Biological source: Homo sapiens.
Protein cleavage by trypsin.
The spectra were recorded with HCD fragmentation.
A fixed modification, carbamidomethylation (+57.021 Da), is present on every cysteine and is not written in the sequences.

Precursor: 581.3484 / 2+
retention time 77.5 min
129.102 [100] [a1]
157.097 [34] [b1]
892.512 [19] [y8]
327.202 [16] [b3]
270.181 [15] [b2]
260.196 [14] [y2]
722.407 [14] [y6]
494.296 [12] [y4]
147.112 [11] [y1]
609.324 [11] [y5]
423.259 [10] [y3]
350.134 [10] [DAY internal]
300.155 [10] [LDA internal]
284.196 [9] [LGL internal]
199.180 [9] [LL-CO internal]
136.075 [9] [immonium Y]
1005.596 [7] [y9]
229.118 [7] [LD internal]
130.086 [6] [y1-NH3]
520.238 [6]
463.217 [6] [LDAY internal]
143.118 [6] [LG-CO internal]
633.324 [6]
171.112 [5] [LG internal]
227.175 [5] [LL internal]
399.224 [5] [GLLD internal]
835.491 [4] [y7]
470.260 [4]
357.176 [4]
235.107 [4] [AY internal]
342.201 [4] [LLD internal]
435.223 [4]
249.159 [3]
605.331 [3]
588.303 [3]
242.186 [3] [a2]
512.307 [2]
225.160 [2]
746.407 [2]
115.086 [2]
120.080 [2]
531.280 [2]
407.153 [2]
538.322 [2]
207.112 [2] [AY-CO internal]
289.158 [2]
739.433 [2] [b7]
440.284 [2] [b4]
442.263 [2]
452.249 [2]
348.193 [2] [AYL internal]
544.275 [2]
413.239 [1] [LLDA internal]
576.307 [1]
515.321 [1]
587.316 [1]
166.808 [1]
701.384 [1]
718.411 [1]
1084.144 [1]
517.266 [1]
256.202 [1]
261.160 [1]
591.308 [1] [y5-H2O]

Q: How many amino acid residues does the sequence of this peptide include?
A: A total of 10 residues.

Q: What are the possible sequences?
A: [Carbamyl]-ILGLLDAYLK, very strong, 99%

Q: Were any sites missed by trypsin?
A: No missed sites.